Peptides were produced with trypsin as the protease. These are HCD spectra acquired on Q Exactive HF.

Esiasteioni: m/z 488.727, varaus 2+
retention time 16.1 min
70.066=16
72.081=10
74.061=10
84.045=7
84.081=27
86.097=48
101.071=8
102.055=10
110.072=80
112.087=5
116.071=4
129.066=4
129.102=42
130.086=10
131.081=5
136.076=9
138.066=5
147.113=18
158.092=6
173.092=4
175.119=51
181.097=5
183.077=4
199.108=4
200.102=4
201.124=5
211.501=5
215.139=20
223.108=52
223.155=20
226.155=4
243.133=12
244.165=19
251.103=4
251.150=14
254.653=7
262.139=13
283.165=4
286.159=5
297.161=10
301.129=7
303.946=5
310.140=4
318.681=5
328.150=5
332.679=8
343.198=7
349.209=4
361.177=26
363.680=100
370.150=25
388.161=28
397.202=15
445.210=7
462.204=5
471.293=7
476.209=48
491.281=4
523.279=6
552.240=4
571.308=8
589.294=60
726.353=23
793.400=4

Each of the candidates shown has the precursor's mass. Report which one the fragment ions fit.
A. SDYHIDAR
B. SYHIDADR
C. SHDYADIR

It's B: SYHIDADR. The b and y ions that match come to 3 for A, 8 for B and 2 for C.

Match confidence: 0.99
Fragment annotation: imm. L/I (86.097); imm. H (110.072); imm. R-NH3 (112.087); imm. Y (136.076); y1-NH3 (158.092); y1 (175.119); a2 (223.108); internal HI-CO (223.155); b2 (251.103); internal HI (251.150); internal YH (301.129); y6^2 (363.680); b3-H2O (370.150); b3 (388.161); y7^2 (445.210); y4 (476.209); y5 (589.294); y6 (726.353)